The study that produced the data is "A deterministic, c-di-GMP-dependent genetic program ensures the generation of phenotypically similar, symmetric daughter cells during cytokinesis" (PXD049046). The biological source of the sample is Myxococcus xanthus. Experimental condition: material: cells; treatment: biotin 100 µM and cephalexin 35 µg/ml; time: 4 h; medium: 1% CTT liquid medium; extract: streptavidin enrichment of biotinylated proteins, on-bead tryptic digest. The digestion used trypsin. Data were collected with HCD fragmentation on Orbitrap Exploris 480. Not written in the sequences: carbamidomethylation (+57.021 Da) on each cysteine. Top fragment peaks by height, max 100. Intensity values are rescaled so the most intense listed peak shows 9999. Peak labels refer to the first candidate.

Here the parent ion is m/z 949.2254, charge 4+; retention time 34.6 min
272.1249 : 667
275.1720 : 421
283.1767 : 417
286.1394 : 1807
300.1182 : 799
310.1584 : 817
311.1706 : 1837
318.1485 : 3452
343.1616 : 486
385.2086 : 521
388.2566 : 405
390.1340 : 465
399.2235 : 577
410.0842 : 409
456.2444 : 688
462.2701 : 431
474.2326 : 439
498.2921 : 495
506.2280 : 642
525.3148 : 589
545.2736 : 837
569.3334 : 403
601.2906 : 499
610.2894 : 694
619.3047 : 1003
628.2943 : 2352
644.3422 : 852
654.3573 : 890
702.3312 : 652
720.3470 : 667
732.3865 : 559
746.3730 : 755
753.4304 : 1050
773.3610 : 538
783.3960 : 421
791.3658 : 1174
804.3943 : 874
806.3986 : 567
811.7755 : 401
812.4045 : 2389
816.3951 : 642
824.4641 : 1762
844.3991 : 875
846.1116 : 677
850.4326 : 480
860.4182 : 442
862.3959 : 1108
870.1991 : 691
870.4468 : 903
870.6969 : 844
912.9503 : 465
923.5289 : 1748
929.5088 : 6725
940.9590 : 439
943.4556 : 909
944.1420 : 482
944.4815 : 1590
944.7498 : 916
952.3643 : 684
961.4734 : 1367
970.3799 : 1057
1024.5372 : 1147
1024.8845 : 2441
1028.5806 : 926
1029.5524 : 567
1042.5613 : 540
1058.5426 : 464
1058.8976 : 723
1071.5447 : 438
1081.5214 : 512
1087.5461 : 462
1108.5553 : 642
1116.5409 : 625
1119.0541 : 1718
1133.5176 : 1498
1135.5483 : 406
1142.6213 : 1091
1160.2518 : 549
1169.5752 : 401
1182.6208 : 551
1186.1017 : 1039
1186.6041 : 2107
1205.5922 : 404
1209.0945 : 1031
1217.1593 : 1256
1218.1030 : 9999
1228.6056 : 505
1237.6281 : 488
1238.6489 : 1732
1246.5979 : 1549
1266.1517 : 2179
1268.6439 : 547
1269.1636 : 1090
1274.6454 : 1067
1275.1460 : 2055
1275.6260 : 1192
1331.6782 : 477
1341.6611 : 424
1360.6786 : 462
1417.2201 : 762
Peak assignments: 275.17: y3 | 388.26: y4 | 525.31: y5 | 654.36: y6 | 753.43: y7 | 824.46: y8 | 923.53: y9 | 462.27: y9++ | 1182.62: y11 | 844.40: y16++ | 912.95: y17++ | 1119.05: y21++ | 746.37: y21+++ | 1169.58: y22++ | 1218.10: y23++ | 812.40: y23+++ | 1274.65: y24++ | 1417.22: y27++ | 628.29: b6 | 791.37: b7 | 862.40: b8 | 961.47: b9 | 1133.52: b11 | 1246.60: b12 | 1186.10: y23-CH4SO++ | 1209.09: y23-H2O++ | 300.12: b3-H2O | 610.29: b6-H2O | 773.36: b7-H2O | 943.46: b9-H2O | 1228.61: b12-H2O | 1341.66: b13-H2O | 272.12: internal VGD | 286.14: internal GDI | 311.17: internal PNV | 343.16: internal AVGD | 385.21: internal VGDI | 399.22: internal GDII | 474.23: internal PNVY | 545.27: internal PNVYA | 644.34: internal PNVYAV | 1186.60: y23-CH4SO++ iso1 | 1275.15: y24++ iso1
ID: TSEPNVYAVGDIIPTPMLAHM(ox)ASAECVVAVEHIAGK
Match confidence: 65%
Lower-ranked matches: TSEPNVYAVGDIIPTPM(ox)LAHMASAECVVAVEHIAGK - 25%
Precursor neutral mass: 3792.872 Da